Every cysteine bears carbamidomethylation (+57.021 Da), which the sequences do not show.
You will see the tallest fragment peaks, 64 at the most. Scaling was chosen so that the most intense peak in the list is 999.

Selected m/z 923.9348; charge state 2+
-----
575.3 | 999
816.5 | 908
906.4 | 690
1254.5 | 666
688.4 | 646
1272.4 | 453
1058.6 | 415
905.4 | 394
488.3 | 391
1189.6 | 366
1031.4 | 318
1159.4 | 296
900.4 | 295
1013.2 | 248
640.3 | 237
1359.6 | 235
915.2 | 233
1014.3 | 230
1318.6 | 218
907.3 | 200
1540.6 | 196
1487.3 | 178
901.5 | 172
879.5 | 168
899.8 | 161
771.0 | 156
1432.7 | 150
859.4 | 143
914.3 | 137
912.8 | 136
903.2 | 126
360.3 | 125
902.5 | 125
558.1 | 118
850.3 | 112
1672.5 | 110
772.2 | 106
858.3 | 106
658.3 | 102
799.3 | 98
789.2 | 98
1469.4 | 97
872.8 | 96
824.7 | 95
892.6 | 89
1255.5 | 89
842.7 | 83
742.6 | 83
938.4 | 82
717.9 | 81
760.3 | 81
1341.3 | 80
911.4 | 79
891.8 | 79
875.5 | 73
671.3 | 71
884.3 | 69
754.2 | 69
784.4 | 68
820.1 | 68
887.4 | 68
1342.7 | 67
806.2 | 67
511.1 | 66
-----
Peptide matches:
- EGDLNEMEIQLSQANR	very strong, 99%
Modifications: none
Chemical formula: C74H123N23O30S
Precursor error: +1.3 ppm
Explained intensity: 62%
Bond coverage: 11 of 15
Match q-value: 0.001
Precursor neutral mass: 1845.855 Da
Cleavage: one end was not made by the enzyme
Residues whose order the peaks leave open: G2-L4, E8-I9, A14-N15
Fragment annotation: 360.3 y3+, 488.3 y4+, 511.1 b5-H2O+, 575.3 y5+, 640.3 b6-H2O+, 658.3 b6+, 671.3 y6-NH3+, 688.4 y6+, 789.2 b7+, 799.3 y7-NH3+, 816.5 y7+, 859.4 y15++, 900.4 b8-H2O+, 901.5 b8-H2O+ isotope, 911.4 y8-H2O+, 915.2 precursor-H2O++, 1031.4 b9+, 1058.6 y9+, 1159.4 b10+, 1189.6 y10+, 1254.5 b11-H2O+, 1272.4 b11+, 1318.6 y11+, 1342.7 b12-NH3+, 1359.6 b12+, 1432.7 y12+, 1540.6 b14-H2O+, 1672.5 b15+

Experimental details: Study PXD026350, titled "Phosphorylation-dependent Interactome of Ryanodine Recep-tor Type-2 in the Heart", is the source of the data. The sample was taken from Mus musculus. The study maps proteins that bind the cardiac ryanodine receptor RyR2 in mouse ventricles and asks how phosphorylation at serine 2814 changes these interactions. Wild-type ventricular lysates were pulled down with anti-RyR2 antibody, IgG isotype control or beads only. Parallel anti-RyR2 pull-downs were done from wild-type, S2814A (non-phosphorylatable) and S2814D (phosphomimetic) knock-in mice. The sample: material: heart ventricle lysate; treatment: IgG isotype control antibody. Digest: trypsin. The spectra come from LTQ Orbitrap Discovery, and fragmentation was by CID. Low-resolution MS/MS; allow 0.5 m/z on fragment masses.